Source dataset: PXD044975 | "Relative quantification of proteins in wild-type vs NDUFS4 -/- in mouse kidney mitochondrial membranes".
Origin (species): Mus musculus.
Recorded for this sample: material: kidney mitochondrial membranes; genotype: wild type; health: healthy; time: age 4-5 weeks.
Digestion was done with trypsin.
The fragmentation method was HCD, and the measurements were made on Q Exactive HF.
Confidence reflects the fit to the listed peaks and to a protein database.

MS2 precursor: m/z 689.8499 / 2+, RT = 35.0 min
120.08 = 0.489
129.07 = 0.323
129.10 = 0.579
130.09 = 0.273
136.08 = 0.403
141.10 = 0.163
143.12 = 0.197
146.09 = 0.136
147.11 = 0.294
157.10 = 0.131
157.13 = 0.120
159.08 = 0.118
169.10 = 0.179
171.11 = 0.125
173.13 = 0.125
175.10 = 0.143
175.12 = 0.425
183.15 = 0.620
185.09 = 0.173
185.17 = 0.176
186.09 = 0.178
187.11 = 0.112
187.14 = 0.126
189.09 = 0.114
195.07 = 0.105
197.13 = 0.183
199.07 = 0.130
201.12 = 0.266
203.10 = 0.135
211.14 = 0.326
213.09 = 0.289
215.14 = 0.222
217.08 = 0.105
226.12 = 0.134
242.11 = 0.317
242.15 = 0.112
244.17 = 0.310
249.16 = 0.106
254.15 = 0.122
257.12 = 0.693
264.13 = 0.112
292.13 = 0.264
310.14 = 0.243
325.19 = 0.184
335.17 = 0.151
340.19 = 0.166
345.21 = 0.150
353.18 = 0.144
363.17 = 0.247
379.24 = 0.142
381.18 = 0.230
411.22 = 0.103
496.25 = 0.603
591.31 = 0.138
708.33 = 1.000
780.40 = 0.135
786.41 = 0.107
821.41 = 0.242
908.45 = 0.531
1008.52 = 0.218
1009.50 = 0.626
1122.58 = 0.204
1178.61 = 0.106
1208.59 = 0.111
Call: AGQLTSLPDYASR (near certain)
Formula: C59H95N17O21; Calculated monoisotopic mass: 1377.6888 Da; Mass error: -2.6 ppm; Share of listed intensity explained: 34%; Backbone bonds with an ion: 8 of 12; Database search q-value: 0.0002; Taxon: Mus musculus; Observed mass: 1377.685 Da
Assigned peaks: 129.07 [b2], 136.08 [Imm-Y], 175.12 [y1], 257.12 [b3], 353.18 [b4-NH3], 496.25 [y4], 708.33 [y6], 821.41 [y7], 908.45 [y8], 1009.50 [y9], 1122.58 [y10]